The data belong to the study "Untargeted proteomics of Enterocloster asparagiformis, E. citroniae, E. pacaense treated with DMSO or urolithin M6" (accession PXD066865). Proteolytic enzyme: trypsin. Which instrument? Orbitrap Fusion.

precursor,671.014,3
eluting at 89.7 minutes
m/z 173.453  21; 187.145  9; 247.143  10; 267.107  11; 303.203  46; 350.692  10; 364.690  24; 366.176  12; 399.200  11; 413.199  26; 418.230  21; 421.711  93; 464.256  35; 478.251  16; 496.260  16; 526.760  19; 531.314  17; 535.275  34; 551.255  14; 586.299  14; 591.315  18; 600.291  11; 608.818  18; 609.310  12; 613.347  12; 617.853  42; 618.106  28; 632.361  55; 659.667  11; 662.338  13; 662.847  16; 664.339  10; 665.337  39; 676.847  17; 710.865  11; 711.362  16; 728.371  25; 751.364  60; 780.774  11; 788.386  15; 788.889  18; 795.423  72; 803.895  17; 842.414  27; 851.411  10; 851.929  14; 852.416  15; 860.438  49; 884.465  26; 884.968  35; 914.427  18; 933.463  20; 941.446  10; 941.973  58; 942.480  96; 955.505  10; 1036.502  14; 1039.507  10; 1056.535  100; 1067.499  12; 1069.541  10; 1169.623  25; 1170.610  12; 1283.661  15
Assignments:
303.203,y3
364.690,b6++
413.199,b7-NH3++
418.230,y4
421.711,b7++
478.251,b8++
526.760,b9-NH3++
531.314,y5
535.275,b9++
591.315,b5
600.291,b10-NH3++
632.361,y6
665.337,prec-NH3+++
710.865,y12++
711.362,y12++ isotope
728.371,b6
788.889,b13-NH3++
795.423,y7
803.895,y14++
842.414,b7
851.929,y15-NH3++
860.438,y15++
933.463,y16-NH3++
941.973,y16++
942.480,y16++ isotope
955.505,b8
1039.507,y9-NH3
1056.535,y9
1069.541,b9
1169.623,y10
1283.661,y11
Best hit: KYIADHNINFYTIDGVK
How sure: confident, 99%
Other candidates: n/a
PTMs: none
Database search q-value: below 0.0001
Protein match: Pyruvate:ferredoxin (Flavodoxin) oxidoreductase (nifJ, A0ABV1D9L2)
Organism: Enterocloster hominis
Precursor neutral mass: 2010.020 Da
Stretches of unproven order: A4-D5, G15-K17